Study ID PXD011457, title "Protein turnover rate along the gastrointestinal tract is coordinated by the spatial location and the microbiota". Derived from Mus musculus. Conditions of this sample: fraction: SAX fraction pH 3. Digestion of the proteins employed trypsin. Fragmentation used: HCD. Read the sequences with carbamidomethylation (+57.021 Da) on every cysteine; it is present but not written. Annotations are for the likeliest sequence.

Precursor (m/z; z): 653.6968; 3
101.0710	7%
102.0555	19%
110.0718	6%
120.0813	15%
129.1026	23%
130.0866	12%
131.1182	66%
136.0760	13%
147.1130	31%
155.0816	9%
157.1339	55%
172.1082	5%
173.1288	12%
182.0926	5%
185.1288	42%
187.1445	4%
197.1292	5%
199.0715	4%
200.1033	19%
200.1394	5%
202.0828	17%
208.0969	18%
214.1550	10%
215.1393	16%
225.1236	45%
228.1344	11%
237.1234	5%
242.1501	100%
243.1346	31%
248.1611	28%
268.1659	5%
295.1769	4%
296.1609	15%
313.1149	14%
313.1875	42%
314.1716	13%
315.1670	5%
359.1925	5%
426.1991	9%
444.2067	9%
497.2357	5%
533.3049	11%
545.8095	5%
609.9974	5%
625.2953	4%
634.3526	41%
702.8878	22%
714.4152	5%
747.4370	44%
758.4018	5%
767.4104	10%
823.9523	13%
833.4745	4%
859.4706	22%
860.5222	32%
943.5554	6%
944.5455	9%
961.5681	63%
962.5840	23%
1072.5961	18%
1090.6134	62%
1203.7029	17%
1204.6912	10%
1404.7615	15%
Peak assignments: 147.1130 = y_1+, 248.1611 = y_2+, 533.3049 = y_4+, 634.3526 = y_5+, 747.4370 = y_6+, 860.5222 = y_7+, 961.5681 = y_8+, 1090.6134 = y_9+, 545.8095 = y_9++, 1203.7029 = y_10+, 1404.7615 = y_12+, 702.8878 = y_12++, 767.4104 = y_13++, 823.9523 = y_14++, 859.4706 = y_15++, 242.1501 = b_2+, 313.1875 = b_3+, 129.1026 = y_1-H2O+, 130.0866 = y_1-NH3+, 359.1925 = y_3-H2O+, 943.5554 = y_8-H2O+, 944.5455 = y_8-NH3+, 1072.5961 = y_9-H2O+, 758.4018 = y_13-H2O++, 225.1236 = b_2-NH3+, 295.1769 = b_3-H2O+, 296.1609 = b_3-NH3+, 214.1550 = a_2+, 157.1339 = int(AL-CO), 172.1082 = int(QA-CO), 185.1288 = int(AL), 187.1445 = int(TL-CO), 197.1292 = int(TL-H2O), 200.1033 = int(QA), 200.1394 = int(NL-CO), 202.0828 = int(SN), 215.1393 = int(TL), 228.1344 = int(NL), 243.1346 = int(LE), 314.1716 = int(ALE), 315.1670 = int(SNL), 444.2067 = int(LESN), 101.0710 = immonium Q, 102.0555 = immonium E
Plausible peptides:
1. IQALESNLETLLTRETK, very strong
PTMs: none
Molecular formula: C84H147N23O30
Calculated monoisotopic mass: 1958.0684 Da
Precursor error: +0.1 ppm
Explained intensity: 80%
Backbone bonds with an ion: 13 of 16
Taxon: Mus musculus
Order taken from the database: I1-Q2, S6-N7, R14-E15